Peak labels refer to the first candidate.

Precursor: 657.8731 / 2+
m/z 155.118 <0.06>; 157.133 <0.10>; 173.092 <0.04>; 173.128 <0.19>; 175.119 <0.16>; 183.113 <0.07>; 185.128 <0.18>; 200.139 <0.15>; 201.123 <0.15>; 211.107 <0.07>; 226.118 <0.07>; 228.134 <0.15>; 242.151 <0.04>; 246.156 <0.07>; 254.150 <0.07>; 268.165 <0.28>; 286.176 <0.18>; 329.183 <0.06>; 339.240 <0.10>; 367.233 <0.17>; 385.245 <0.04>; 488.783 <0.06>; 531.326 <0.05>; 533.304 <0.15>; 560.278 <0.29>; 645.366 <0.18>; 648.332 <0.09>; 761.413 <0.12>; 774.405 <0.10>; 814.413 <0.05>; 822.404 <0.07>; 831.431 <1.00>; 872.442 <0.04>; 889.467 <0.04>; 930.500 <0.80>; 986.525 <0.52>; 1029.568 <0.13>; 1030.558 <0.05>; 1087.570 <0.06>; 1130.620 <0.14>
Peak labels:
ion	m/z
a_2	157.13
int. AT	173.09
int. TV-CO	173.13
y_1	175.12
int. TV-H2O	183.11
b_2	185.13
int. TV	201.12
b_3-H2O	268.17
b_3	286.18
b_4-H2O	367.23
b_4	385.25
y_5	531.33
y_6	645.37
y_7	774.41
y_8	831.43
y_9	930.50
y_10	1029.57
y_11	1130.62
Ranking: {"LATVVGENGSVLR": "near certain"}
Formula: C56H99N17O19
Calculated mass: 1313.7303 Da
Error: +1.0 ppm
Share of listed intensity explained: 62%
Cleavages seen: 8 of 12
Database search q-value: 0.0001
From protein: Inner centromere protein (INCENP, Q9NQS7)
Protein positions: 110-122
Organism: Homo sapiens
Measured neutral mass: 1313.732 Da
Stretches of unproven order: L1-A2, G9-L12

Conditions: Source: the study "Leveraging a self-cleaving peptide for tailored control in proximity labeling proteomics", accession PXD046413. Source organism: Homo sapiens. Experimental condition: material: cells; extract: streptavidin pull-down of biotinylated proteins. Protein cleavage by trypsin. Mass spectrometer used: Q Exactive HF. Fragment peaks have been charge-reduced to 1+ wherever their charge could be determined.